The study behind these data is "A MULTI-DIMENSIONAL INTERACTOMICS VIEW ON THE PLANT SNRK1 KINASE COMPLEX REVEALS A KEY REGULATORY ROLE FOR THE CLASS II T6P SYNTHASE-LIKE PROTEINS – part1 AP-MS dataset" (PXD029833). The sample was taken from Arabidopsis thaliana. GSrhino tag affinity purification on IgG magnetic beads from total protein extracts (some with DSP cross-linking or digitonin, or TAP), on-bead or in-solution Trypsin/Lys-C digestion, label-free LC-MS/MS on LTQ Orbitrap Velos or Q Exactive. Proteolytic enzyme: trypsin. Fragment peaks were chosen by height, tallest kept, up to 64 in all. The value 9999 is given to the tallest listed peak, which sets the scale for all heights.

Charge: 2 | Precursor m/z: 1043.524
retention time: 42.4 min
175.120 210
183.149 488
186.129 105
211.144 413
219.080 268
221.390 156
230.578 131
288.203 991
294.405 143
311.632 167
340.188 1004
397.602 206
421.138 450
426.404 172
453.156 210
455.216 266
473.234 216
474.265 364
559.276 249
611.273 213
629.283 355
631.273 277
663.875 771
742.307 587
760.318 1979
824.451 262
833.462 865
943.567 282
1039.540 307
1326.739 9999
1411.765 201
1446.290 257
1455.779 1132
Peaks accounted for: 175.120 is y1, 183.149 is PL-28 internal, 211.144 is PL internal, 219.080 is b2, 288.203 is y2, 340.188 is PLE internal, 421.138 is b4, 455.216 is DPLE internal, 474.265 is y4, 631.273 is b6, 663.875 is y13^2, 742.307 is b7-18, 760.318 is b7, 824.451 is y16-18^2, 833.462 is y16^2, 943.567 is y9, 1326.739 is y13, 1455.779 is y14
Candidate: MSSDPLEPGTQASVLVADIR
Estimated probability: 90%
Modified residues: none
Molecular formula: C88H148N24O32S
Monoisotopic mass: 2085.0412 Da
Intensity explained: 87%
Bonds covered: 8 of 19
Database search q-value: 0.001
Protein match: Elongation factor 2 (LOS1, Q9ASR1)
Protein's organism: Arabidopsis thaliana
Precursor neutral mass: 2085.033 Da
Residues the ladder does not order: M1-S2, S3-D4, P5-L6, P8-Q11, A12-V16, A17-D18